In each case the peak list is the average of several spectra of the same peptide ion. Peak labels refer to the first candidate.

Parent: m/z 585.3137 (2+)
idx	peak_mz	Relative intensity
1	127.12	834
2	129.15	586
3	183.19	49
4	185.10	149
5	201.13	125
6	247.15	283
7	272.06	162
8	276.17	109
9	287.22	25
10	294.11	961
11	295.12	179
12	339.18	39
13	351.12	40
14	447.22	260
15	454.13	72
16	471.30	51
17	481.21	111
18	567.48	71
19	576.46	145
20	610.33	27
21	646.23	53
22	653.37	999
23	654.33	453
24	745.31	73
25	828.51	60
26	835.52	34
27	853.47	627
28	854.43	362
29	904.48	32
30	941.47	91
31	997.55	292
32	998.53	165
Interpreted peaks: 294.11 y2; 653.37 y5; 853.47 y7; 997.55 y9; 129.15 y1-H2O; 276.17 y2-H2O; 835.52 y7-H2O; 646.23 b7-H2O; 745.31 b8-H2O; 576.46 p-H2O(2+); 654.33 y5 isotope; 854.43 y7 isotope; 998.53 y9 isotope
Proposed sequence: GDGSSIFVLFK
Conf.: probable, 90%
Other candidates: none found
Calculated monoisotopic mass: 1168.6128 Da | Explained intensity: 65% | Order not fixed by the main ion series: G1-D2, G3-S4, S5-I6, F7-L9, F10-K11

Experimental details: Organism(s): Zea mays. MS2 fragmentation method: HCD. Fragment tolerance: 0.5 m/z.